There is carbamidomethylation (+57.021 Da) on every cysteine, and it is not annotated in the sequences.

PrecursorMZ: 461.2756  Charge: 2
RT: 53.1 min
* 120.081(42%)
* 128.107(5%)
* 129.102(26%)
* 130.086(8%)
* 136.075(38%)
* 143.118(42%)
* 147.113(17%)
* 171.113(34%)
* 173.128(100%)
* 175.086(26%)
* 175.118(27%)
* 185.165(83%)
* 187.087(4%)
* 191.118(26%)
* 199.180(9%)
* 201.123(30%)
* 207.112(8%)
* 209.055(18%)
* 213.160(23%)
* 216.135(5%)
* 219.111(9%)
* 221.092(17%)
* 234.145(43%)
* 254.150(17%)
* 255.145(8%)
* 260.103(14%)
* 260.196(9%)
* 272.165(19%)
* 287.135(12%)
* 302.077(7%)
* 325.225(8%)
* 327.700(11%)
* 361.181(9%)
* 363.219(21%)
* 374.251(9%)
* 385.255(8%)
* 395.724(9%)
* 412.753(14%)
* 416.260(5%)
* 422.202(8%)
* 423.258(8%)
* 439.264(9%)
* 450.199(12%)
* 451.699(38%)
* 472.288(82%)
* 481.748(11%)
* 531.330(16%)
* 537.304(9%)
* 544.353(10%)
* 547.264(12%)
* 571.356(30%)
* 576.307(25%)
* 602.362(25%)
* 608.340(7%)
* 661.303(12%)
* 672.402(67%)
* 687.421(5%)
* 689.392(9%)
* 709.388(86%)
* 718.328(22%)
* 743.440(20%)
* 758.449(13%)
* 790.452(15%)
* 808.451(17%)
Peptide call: IVTANYLK (prob. 99%)
Mods: none
Precursor error: +3.8 ppm
Intensity explained: 27%
Backbone bonds with an ion: 7 of 7
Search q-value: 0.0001
Source protein: P-type Cu(+) transporter (BSQ49_02140, A0A3Q8CMV7)
Location: 457-464
Species: Liquorilactobacillus hordei
Residues the ladder does not order: none
Interpreted peaks: 129.102: y1-H2O, 130.086: y1-NH3, 136.075: immonium Y, 147.113: y1, 185.165: a2, 213.160: b2, 260.196: y2, 287.135: internal TAN, 395.724: y7-H2O++, 423.258: y3, 450.199: internal TANY, 537.304: y4, 608.340: y5, 709.388: y6, 790.452: y7-H2O, 808.451: y7

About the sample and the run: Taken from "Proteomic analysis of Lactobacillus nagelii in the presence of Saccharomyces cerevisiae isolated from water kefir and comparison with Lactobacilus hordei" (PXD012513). Conditions of this sample: organism: Liquorilactobacillus hordei; strain: TMW 1.1822; material: whole culture cells; treatment: none (single culture); time: 10 hour; medium: water kefir medium. Proteins were subjected to digestion with trypsin. Fragmentation was carried out by HCD, with Q Exactive HF as the instrument.